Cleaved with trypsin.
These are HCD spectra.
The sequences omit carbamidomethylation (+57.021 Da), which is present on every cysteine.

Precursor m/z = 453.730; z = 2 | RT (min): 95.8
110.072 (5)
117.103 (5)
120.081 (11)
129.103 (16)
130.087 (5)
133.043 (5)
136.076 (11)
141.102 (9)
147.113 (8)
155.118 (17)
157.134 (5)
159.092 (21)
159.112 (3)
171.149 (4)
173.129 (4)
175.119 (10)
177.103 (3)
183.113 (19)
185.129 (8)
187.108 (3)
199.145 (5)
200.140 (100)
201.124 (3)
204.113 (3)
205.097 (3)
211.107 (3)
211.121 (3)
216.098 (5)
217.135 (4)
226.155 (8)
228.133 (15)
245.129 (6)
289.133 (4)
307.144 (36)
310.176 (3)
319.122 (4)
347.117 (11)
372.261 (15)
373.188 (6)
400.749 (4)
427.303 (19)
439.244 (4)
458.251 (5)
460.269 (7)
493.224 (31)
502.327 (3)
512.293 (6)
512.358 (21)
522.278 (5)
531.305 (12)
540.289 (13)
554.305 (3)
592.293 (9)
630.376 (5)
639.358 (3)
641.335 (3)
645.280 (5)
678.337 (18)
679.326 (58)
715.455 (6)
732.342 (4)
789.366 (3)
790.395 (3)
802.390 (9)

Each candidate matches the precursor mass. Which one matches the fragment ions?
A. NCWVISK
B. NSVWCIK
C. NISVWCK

Choose C, NISVWCK. Ion types: b and y; matched: 1 for A, 1 for B and 6 for C.

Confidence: near certain, 99%
Matched peaks: a2 = 200.140; y5 = 679.326; y2 = 307.144; y3 = 493.224; Imm-W = 159.092; internal IS-H2O = 183.113; y1-H2O = 129.103; b2 = 228.133; internal WC = 347.117; y4 = 592.293; y1 = 147.113; internal SVW = 373.188; Imm-C(cam) = 133.043; y1-NH3 = 130.087; internal IS-CO = 173.129; y2-H2O = 289.133; internal WC-CO = 319.122; internal SV-CO = 159.112; b2-NH3 = 211.107; internal SV = 187.108; internal IS = 201.124